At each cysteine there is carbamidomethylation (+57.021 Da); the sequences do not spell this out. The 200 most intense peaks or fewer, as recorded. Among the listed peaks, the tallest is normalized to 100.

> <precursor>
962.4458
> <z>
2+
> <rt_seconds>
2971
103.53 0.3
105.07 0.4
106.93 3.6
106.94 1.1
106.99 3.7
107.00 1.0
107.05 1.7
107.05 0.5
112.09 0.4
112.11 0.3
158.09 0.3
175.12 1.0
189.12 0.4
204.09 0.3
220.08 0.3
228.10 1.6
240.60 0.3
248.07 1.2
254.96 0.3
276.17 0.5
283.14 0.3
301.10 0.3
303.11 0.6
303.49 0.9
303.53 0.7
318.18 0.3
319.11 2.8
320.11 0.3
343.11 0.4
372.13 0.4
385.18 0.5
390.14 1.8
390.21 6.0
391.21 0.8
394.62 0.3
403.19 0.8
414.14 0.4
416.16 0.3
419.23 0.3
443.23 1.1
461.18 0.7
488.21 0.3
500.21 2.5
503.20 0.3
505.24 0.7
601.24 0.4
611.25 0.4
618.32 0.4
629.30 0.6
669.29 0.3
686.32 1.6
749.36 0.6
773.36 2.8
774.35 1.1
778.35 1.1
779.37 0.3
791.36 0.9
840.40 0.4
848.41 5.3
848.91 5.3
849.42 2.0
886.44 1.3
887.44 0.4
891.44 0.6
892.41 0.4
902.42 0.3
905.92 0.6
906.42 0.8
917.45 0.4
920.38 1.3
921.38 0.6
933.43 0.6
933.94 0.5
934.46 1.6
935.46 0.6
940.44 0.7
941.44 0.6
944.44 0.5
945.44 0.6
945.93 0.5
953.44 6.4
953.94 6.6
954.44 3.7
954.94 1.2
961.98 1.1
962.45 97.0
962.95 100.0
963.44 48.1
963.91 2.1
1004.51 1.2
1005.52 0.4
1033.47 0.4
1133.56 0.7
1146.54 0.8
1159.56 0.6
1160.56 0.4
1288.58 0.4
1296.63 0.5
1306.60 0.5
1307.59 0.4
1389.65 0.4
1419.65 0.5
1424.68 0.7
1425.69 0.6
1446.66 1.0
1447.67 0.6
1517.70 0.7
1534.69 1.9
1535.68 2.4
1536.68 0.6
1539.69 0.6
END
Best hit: (+42.01)-ADRDQYELLCLDNTR 85%
Molecular formula: C79H126N24O30S; Precursor error: -1.1 ppm; Bonds covered: 14 of 14; Protein's organism: Homo sapiens; Precursor neutral mass: 1922.877 Da; Residues the ladder does not order: none
Matched peaks: prec^2 iso1 962.95; prec^2 962.45; prec^2 iso2 963.44; prec-18^2 iso1 953.94; prec-18^2 953.44; y3 390.21; y13^2 848.41; y13^2 iso1 848.91; prec-18^2 iso2 954.44; b4 500.21; b12 iso1 1535.68; y13^2 iso2 849.42; b12 1534.69; b7 920.38; prec-18^2 iso3 954.94; y8 1004.51; y6 778.35; y1 175.12; y3 iso1 391.21; y14^2 iso1 906.42; b9 1146.54; y4 505.24; y11 1424.68; y9 1133.56; y12 1539.69; y14^2 905.92; b12 iso2 1536.68; b7 iso1 921.38; y11 iso1 1425.69; y7 891.44; y10 1296.63; y2 276.17; b3 385.18; b10 1306.60; b11 1419.65; b5-17 611.25; b10-18 1288.58; b8 1033.47; imm R-17 112.09; y5 618.32; y8 iso1 1005.52; y4-17 488.21; y1-17 158.09

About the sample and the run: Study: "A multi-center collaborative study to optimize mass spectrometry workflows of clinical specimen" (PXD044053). Derived from Homo sapiens. The protein sample was treated with trypsin for digestion. The peptide ions were fragmented by HCD.